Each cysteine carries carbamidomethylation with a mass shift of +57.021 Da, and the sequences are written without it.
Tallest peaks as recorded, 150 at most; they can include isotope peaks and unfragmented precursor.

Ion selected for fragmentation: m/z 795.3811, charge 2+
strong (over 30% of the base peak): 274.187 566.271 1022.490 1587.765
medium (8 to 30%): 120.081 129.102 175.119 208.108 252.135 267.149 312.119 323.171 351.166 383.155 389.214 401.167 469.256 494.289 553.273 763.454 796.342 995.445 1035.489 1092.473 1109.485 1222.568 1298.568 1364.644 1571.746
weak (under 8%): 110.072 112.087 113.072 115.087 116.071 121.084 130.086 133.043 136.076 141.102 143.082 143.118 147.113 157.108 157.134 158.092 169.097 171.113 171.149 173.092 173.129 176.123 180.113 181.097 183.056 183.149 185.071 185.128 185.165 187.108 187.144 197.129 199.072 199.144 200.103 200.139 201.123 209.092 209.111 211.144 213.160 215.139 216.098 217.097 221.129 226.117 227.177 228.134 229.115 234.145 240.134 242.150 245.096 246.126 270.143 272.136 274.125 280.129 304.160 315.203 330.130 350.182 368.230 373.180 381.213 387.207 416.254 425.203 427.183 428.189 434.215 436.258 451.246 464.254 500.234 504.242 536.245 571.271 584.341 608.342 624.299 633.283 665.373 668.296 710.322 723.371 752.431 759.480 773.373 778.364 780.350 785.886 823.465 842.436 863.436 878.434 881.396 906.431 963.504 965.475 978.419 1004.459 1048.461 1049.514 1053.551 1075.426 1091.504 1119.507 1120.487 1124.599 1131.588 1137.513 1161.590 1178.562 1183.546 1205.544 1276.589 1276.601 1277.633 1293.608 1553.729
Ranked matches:
* QPAALNNTFEDDVR - 99%
Mods: none
Molecular formula: C67H104N20O25
Monoisotopic mass: 1588.7481 Da
Precursor mass error: -0.3 ppm
Source protein: GRB10-interacting GYF protein 2 isoform X2 (LOC118265250, A0A9R0E6Q8)
Precursor neutral mass: 1588.748 Da
Residues whose order the peaks leave open: Q1-P2
Matched peaks:
* 175.119 = y1
* 274.187 = y2
* 389.214 = y3
* 504.242 = y4
* 633.283 = y5
* 780.350 = y6
* 881.396 = y7
* 995.445 = y8
* 1109.485 = y9
* 1222.568 = y10
* 1293.608 = y11
* 1364.644 = y12
* 226.117 = b2
* 157.108 = y1-H2O
* 158.092 = y1-NH3
* 978.419 = y8-NH3
* 1205.544 = y10-NH3
* 1276.589 = y11-NH3
* 208.108 = b2-H2O
* 209.092 = b2-NH3
* 280.129 = b3-NH3
* 350.182 = b4-H2O
* 351.166 = b4-NH3
* 464.254 = b5-NH3
* 1183.546 = b11-H2O
* 1298.568 = b12-H2O
* 240.134 = int PAA
* 330.130 = int DDV
* 112.087 = immonium R-NH3
* 120.081 = immonium F
* 121.084 = immonium F isotope
* 176.123 = y1 isotope
* 209.111 = b2-H2O isotope

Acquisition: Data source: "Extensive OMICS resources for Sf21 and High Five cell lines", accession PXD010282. The study covers Spodoptera frugiperda and Trichoplusia ni. The sample: strain: Sf21; material: cells; extract: tryptic peptides, high pH reversed-phase prefractionated; method: MaxQuant Andromeda peak list, HCD FTMS. enzyme=trypsin. Peaks come from MaxQuant's processed lists, in which most multiply charged fragments are given as 1+.